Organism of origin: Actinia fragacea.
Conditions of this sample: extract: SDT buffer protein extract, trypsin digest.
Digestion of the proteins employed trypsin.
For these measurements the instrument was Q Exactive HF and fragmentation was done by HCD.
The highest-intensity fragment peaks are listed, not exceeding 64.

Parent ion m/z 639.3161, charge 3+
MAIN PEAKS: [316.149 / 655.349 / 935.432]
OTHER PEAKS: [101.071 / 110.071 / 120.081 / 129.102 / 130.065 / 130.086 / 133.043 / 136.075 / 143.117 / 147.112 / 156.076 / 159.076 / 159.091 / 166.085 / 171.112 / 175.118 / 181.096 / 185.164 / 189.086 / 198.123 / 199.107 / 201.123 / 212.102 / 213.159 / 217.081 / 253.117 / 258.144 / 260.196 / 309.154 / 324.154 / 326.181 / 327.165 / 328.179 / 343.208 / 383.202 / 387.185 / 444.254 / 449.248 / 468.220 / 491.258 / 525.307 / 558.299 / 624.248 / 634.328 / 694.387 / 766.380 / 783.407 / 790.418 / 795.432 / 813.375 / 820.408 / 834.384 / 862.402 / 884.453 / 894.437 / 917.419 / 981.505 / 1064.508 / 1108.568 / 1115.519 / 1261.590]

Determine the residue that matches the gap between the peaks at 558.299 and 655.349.
Here the gap is 97.050, a match for proline (P) with its residue mass of 97.053.

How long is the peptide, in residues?
It contains 18 residues.

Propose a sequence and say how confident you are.
#1 TPLHGGAWDPTQPNTPAR, probability 99%

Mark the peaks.
- y1 +R, 175.118
- y3 +PA, 343.208
- y4 +T, 444.254
- y5 +N, 558.299
- y6 +P, 655.349
- y6++, 328.179
- y7 +Q, 783.407
- y8 +T, 884.453
- y9 +P, 981.505
- y9++, 491.258
- b2 +TP, 199.107
- b4 +LH, 449.248
- b7 +GGA, 634.328
- b8 +W, 820.408
- b9 +D, 935.432
- b9++, 468.220
- b12 +PTQ, 1261.590
- y3-NH3, 326.181
- y7-NH3, 766.380
- y7-H2O++, 383.202
- b2-H2O, 181.096
- b9-H2O, 917.419
- b11-H2O, 1115.519
- b17-H2O++, 862.402
- a2, 171.112
- internal PN, 212.102
- internal PTQ-H2O, 309.154
- internal PTQ, 327.165
- Imm-Q, 101.071
- Imm-H, 110.071
- Imm-W, 159.091

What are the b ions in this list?
b2, b4, b7, b8, b9 and b12.

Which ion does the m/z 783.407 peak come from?
What appears at m/z 783.407 is y7, namely the last 7 residues (QPNTPAR), charge 1+.

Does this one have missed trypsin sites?
There are none.

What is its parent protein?
Transcription elongation factor SPT5 (LOC116293824, A0A6P8HWX2, Actinia tenebrosa), residues 799 to 816.